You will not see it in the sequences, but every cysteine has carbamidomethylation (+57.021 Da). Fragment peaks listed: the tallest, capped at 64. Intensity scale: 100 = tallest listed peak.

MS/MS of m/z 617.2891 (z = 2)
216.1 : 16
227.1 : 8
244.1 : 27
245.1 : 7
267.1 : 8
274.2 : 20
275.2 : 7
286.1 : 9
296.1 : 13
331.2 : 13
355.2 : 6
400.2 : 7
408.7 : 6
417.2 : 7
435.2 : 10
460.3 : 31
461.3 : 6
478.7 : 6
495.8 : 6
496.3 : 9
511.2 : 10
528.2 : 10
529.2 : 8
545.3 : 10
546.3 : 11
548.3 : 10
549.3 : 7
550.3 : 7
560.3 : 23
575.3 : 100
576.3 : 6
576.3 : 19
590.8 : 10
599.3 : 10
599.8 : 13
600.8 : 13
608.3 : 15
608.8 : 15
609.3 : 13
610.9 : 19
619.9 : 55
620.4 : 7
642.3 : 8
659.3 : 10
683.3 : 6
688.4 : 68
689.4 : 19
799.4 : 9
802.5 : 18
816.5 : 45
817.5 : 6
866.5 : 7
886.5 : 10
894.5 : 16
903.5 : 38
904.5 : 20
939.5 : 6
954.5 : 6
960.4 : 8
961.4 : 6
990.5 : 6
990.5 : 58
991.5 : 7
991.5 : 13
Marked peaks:
- a2, 216.1
- b2-NH3, 227.1
- b2, 244.1
- y2, 274.2
- b3, 331.2
- b4-H2O, 400.2
- y7++, 408.7
- y4, 460.3
- y4 M+1, 461.3
- y9++, 495.8
- b5-H2O, 528.2
- b5, 546.3
- y10++, 560.3
- y5, 575.3
- y5 M+1, 576.3
- precursor-H2O++, 608.3
- b6-NH3, 642.3
- b6, 659.3
- y6, 688.4
- y6 M+1, 689.4
- y7-NH3, 799.4
- y7, 816.5
- y8-NH3, 886.5
- y8, 903.5
- y8 M+1, 904.5
- b9, 960.4
- b9 M+1, 961.4
- y9, 990.5
- y9 M+1, 991.5
Proposed sequence: NESSQLDADVR - 99%
Chemical formula: C48H80N16O22
Calculated monoisotopic mass: 1232.5633 Da
Explained intensity: 61%
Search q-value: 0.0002
From protein: V-type proton ATPase subunit C (VMA5, P31412)
Position in protein: 136-146
Protein's organism: Saccharomyces cerevisiae
Peptide ends: one end was not made by the enzyme
Residues the ladder does not order: A8-D9, V10-R11

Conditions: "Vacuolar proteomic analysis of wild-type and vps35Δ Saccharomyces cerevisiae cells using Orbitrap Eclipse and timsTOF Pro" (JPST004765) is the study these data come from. The specimen is from Saccharomyces cerevisiae. Sample details: strain: BY4741; material: isolated vacuoles; genotype: wild type; time: stationary phase. Proteins were proteolysed with trypsin. Expect fragment mass errors of up to 0.5 m/z.